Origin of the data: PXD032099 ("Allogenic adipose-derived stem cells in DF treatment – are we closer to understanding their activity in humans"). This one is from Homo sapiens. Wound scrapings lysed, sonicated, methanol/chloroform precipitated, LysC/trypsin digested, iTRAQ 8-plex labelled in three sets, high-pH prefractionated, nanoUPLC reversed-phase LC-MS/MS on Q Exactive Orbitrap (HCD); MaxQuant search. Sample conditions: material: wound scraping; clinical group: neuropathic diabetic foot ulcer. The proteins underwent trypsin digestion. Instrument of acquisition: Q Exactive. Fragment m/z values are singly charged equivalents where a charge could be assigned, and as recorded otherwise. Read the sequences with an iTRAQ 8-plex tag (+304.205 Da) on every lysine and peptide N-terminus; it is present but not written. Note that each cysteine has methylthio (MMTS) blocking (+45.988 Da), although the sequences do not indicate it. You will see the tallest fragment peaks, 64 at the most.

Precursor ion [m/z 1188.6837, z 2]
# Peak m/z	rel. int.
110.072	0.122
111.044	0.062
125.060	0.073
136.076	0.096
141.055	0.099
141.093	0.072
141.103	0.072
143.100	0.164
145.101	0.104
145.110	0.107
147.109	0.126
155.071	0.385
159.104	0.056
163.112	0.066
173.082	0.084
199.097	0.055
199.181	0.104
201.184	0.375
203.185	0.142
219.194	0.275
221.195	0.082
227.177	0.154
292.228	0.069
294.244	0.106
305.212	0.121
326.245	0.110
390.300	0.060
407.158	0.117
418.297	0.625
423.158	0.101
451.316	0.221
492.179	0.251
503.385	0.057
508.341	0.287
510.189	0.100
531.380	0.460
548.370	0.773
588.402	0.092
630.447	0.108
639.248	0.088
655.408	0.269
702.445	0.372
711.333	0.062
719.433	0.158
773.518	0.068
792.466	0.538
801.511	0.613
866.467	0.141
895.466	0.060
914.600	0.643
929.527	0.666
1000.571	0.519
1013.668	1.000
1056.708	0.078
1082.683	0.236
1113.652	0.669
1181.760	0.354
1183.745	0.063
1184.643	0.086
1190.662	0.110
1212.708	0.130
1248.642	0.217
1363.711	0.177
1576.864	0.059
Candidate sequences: {"LLGNVLVCVLAHHFGK at M+2": "firm"}
Modified residues: only the fixed ones
Chemical formula: C95[13C]14H180N28[15N]2O24S2
Calculated monoisotopic mass: 2373.3639 Da
Explained intensity: 54%
Protein match: Hemoglobin subunit beta (HBB, P68871)
Position in protein: 106-121
Taxon: Homo sapiens
Order not shown by the fragments: none
Peak assignments: 451.316 y1+; 508.341 y2+; 655.408 y3+; 792.466 y4+; 929.527 y5+; 1000.571 y6+; 1113.652 y7+; 1212.708 y8+; 418.297 b1+; 531.380 b2+; 588.402 b3+; 702.445 b4+; 801.511 b5+; 914.600 b6+; 1013.668 b7+; 390.300 a1+; 503.385 a2+; 773.518 a5+; 110.072 imm(H); 305.212 intact tag